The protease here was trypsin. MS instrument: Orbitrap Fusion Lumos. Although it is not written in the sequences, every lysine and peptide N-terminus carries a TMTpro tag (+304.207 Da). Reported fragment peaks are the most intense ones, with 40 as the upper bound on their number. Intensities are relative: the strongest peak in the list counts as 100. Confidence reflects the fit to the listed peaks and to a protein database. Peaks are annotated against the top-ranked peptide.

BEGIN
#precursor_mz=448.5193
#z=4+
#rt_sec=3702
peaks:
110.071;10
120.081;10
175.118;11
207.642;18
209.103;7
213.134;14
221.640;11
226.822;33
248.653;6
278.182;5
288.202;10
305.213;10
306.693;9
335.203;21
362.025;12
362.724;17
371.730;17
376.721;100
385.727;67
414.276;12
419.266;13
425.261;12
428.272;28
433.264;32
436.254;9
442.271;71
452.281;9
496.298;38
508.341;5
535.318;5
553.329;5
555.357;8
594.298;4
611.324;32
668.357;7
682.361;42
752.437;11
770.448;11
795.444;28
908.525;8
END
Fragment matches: y1 175.118, y2 288.202, y3 425.261, y3^2+ 213.134, y4 496.298, y4^2+ 248.653, y5 611.324, y6 682.361, y7 795.444, y8 908.525, b1 442.271, b1^2+ 221.640, b2 555.357, b2^2+ 278.182, b3^2+ 306.693, b4^2+ 335.203, b5 770.448, b5^2+ 385.727, b12^2+ 752.437, y5-NH3 594.298, b5-H2O^2+ 376.721, b6-H2O^2+ 433.264, a1 414.276, internal AH 209.103, immonium H 110.071, cleaved tag 305.213
Call: HLGGTIILADAHIR (0.99)
Formula: C74[13C]7H136N22[15N]2O21
Theoretical neutral mass: 1790.0487 Da
Error: -0.4 ppm
Intensity explained: 76%
Cleavages seen: 13 of 13